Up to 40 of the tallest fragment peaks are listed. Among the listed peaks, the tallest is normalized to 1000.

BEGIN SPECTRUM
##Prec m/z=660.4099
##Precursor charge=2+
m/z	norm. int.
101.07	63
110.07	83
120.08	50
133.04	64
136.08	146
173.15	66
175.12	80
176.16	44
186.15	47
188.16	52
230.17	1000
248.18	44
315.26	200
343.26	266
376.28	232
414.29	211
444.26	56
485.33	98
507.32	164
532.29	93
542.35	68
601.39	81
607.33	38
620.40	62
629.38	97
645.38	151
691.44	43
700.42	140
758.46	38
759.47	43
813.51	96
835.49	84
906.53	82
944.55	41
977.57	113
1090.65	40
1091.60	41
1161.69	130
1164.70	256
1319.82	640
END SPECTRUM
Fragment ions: 376.28 = y1+; 507.32 = y2+; 620.40 = y3+; 691.44 = y4+; 835.49 = y6+; 906.53 = y7+; 977.57 = y8+; 343.26 = b1+; 414.29 = b2+; 485.33 = b3+; 542.35 = b4+; 629.38 = b5+; 700.42 = b6+; 813.51 = b7+; 944.55 = b8+; 315.26 = a1+; 601.39 = a5+; 1319.82 = precursor+; 230.17 = tag ion
Sequence: [TMT6plex]-LAAGSAIMK[TMT6plex] - 0.99
Precursor error: +0.3 ppm | Intensity explained: 70% | Bond coverage: 8 of 8 | Protein's organism: Homo sapiens | Order taken from the database: none

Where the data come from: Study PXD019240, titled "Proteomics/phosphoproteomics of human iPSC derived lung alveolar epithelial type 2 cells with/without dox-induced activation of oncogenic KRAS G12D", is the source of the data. Source organism: Homo sapiens. Sample conditions: strain: iPSC line with NKX2-1 GFP and SFTPC tdTomato reporters; material: iPSC-derived alveolar epithelial type 2 cells; genotype: doxycycline-inducible KRAS G12D in AAVS1; extract: whole proteome; tmt mix: doxycycline vs vehicle. Proteins were proteolysed with trypsin. The mass spectrometer was Q Exactive HF-X. Fragment peaks have been charge-reduced to 1+ wherever their charge could be determined.